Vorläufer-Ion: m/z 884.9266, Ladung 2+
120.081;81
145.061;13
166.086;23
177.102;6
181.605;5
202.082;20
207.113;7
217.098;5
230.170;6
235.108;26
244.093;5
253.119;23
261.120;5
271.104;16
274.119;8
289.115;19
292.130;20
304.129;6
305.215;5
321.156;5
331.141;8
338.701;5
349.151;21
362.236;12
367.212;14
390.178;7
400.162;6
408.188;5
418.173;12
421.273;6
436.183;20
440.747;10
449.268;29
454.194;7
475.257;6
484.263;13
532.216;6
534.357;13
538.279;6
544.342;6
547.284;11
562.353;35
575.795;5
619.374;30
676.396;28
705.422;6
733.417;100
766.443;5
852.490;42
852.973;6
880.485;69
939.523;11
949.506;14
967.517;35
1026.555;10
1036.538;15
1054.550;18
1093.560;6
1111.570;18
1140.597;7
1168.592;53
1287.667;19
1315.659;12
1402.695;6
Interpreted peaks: 166.086 [y1 +F]; 253.119 [y2 +S]; 454.194 [y5 +SGG]; 362.236 [b1 +[TMTpro]-G]; 449.268 [b2 +S]; 562.353 [b3 +L]; 619.374 [b4 +G]; 676.396 [b5 +G]; 733.417 [b6 +G]; 880.485 [b7 +F]; 967.517 [b8 +S]; 1054.550 [b9 +S]; 1111.570 [b10 +G]; 1168.592 [b11 +G]; 1315.659 [b12 +F]; 1402.695 [b13 +S]; 235.108 [y2-H2O]; 292.130 [y3-H2O]; 349.151 [y4-H2O]; 436.183 [y5-H2O]; 544.342 [b3-H2O]; 949.506 [b8-H2O]; 1036.538 [b9-H2O]; 1093.560 [b10-H2O]; 421.273 [a2]; 534.357 [a3]; 705.422 [a6]; 852.490 [a7]; 939.523 [a8]; 1026.555 [a9]; 1140.597 [a11]; 1287.667 [a12]; 145.061 [int. SG]; 202.082 [int. SGG]; 289.115 [int. SSGG]; 120.081 [F immonium]; 305.215 [tag ion]
Leading candidate: [TMTpro]-GSLGGGFSSGGFSGGSF (very strong)
Formula: C72[13C]7H114N18[15N]2O26
Calculated mass: 1767.8389 Da
Precursor mass error: -0.1 ppm
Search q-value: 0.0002
From protein: Keratin, type I cytoskeletal 10 (KRT10, P13645)
Protein's organism: Homo sapiens
Neutral mass: 1767.839 Da

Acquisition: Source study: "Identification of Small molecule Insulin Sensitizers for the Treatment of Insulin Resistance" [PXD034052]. The sample comes from Mus musculus. The study develops a luminescence-based high-throughput assay for GLUT4 translocation and identifies a small-molecule insulin sensitizer that acts through Unc119 proteins, independently of PPAR. Proteomics samples were TMTpro 16-plex labelled, pooled and fractionated, so each run holds a mix of conditions. Recorded for this sample: multiplex: pooled TMTpro-16plex channels of mixed experimental conditions. Protein digestion was performed with trypsin. Fragmentation: HCD; instrument: Orbitrap Eclipse.